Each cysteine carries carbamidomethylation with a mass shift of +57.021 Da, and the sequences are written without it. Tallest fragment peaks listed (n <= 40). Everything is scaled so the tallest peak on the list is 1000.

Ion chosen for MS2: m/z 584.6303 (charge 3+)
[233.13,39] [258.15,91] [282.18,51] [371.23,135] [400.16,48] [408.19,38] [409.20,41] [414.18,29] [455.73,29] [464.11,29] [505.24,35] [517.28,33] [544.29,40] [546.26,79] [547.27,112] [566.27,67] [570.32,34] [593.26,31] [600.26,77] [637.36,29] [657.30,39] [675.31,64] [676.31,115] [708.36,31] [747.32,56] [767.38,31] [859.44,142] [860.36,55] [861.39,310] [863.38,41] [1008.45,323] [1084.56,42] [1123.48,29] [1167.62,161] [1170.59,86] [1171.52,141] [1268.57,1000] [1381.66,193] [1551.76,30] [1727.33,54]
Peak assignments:
1268.57 y9
1008.45 y7
861.39 y6
1381.66 y10
1171.52 y8
371.23 b4
258.15 int SVA
546.26 y4
600.26 int FWEH
675.31 y5
282.18 b3-H2O
400.16 int HFD
409.20 y3
657.30 y5-H2O
408.19 int PYF
767.38 y12-H2O++
1551.76 y12
414.18 int EHF
Hits: {"LSVALPYFWEHFDK": 0.99}
Formula: C87H118N18O21 | Share of listed intensity explained: 68% | Bonds covered: 9 of 13 | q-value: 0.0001 | Order taken from the database: L1-S2, V3-A4, F12-K14

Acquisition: Sample origin: Mus musculus. The sample: treatment: proximity-dependent biotinylation of Lima1 interactors; extract: anti-biotin antibody enrichment of biotinylated peptides. Digest: trypsin. Note that the instrument was timsTOF Pro. The software merged each recognised isotope cluster into one peak at charge 1.